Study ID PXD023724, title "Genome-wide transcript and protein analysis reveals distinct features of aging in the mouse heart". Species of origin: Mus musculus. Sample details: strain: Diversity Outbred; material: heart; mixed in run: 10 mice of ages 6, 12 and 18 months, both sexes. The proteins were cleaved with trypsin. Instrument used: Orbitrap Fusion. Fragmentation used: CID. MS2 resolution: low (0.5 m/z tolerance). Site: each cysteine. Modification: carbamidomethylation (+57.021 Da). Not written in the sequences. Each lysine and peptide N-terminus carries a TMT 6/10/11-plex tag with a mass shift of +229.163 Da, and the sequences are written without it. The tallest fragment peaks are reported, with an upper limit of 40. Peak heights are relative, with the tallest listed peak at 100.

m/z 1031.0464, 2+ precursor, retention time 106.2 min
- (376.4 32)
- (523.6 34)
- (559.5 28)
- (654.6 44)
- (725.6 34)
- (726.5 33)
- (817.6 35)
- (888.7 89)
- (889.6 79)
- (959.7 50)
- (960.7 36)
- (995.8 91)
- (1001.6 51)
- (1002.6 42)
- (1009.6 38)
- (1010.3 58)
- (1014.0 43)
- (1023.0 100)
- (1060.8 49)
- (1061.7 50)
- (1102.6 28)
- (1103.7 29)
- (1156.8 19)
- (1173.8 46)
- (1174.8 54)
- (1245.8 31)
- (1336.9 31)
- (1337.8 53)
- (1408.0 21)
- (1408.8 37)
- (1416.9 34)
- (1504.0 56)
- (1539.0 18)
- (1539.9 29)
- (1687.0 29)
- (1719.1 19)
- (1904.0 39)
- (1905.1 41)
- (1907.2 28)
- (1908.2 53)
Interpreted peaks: 376.4 is y1; 523.6 is y2; 654.6 is y3; 725.6 is y4; 959.7 is y6; 1060.8 is y7; 1173.8 is y8; 559.5 is b3; 817.6 is b6; 1001.6 is b8; 1102.6 is b9; 1336.9 is b11; 1408.0 is b12; 1539.0 is b13; 888.7 is y5 or b7; 1156.8 is b10-17 or y8-17; 960.7 is y6 13C; 1002.6 is b8 13C
ID: NSQSGNALTAYAMFK (99%)
Modifications: only the fixed ones | Chemical formula: C85[13C]8H147N21[15N]2O27S | Calculated mass: 2060.0767 Da | Precursor error: +0.8 ppm | Cleavages seen: 9 of 14 | Taxon: Mus musculus | Neutral mass: 2060.078 Da | Stretches of unproven order: N1-Q3, S4-N6, A10-Y11